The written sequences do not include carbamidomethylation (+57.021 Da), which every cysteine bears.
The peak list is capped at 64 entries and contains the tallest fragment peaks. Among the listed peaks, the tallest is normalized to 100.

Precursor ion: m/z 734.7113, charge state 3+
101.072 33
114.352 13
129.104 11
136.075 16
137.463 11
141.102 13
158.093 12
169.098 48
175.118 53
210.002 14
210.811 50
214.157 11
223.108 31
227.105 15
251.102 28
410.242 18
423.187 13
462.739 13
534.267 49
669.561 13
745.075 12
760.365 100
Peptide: SYLSQVNGAPALQLPEPFDR (low)
Measured neutral mass: 2201.112 Da
Fragment annotation:
101.072 33 imm. Q
114.352 13 ?
129.104 11 ?
136.075 16 imm. Y
137.463 11 ?
141.102 13 int AP-CO
158.093 12 y_1-NH3+
169.098 48 int AP
175.118 53 y_1+
210.002 14 ?
210.811 50 ?
214.157 11 ?
223.108 31 a_2+
227.105 15 int PE
251.102 28 b_2+
410.242 18 int PALQ
423.187 13 ?
462.739 13 ?
534.267 49 y_4+
669.561 13 ?
745.075 12 ?
760.365 100 y_6+

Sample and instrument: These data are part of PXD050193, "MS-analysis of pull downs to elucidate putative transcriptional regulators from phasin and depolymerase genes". In terms of species, the sample is from Cupriavidus necator H16. Recorded for this sample: strain: Re2058/pCB113 (derived from H16); material: promoter pull-down eluate from crude protein extract; medium: mineral salts medium with canola oil and urea; treatment: promoter DNA pull-down. Digest: trypsin. Data acquired on Q Exactive HF. Processing: isotope clusters collapsed and converted to charge 1; other peaks left as measured.